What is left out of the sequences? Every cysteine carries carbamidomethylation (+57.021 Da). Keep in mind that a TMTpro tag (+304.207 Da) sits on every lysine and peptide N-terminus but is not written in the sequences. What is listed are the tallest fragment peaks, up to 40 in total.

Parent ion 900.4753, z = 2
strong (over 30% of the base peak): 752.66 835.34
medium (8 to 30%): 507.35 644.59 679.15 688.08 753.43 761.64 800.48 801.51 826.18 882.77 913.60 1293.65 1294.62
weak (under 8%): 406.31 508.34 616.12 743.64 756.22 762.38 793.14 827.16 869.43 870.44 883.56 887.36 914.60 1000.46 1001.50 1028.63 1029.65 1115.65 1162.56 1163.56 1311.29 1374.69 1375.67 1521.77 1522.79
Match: TTPPVLDSDGSFFL
Confidence: secure, 99%
Could also be: none
Mods: only the fixed ones
Precursor mass error: +2.6 ppm
Intensity explained: 28%
Bond coverage: 8 of 13
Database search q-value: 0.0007
Precursor neutral mass: 1798.936 Da
Specificity: one end was not made by the enzyme
Ions assigned: 887.36 is y8 | 1000.46 is y9 | 1293.65 is y12 | 406.31 is b1 | 507.35 is b2 | 800.48 is b5 | 913.60 is b6 | 1028.63 is b7 | 1115.65 is b8 | 1374.69 is b11 | 1521.77 is b12 | 869.43 is y8-H2O | 508.34 is b2 isotope | 801.51 is b5 isotope | 1001.50 is y9 isotope | 1029.65 is b7 isotope | 1375.67 is b11 isotope

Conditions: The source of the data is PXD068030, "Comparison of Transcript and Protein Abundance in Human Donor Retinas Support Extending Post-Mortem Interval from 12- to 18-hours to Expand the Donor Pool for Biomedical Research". Sample species: Homo sapiens. Experimental condition: material: retina (macular punch inferior to fovea); mixed in multiplex: post-mortem interval 12 h and 18 h, 7 donors; fraction: high pH fraction 23% acetonitrile. Proteolytic enzyme: trypsin. Fragment spectra were generated by CID and measured on Orbitrap Eclipse. MS2 resolution: low (0.5 m/z tolerance).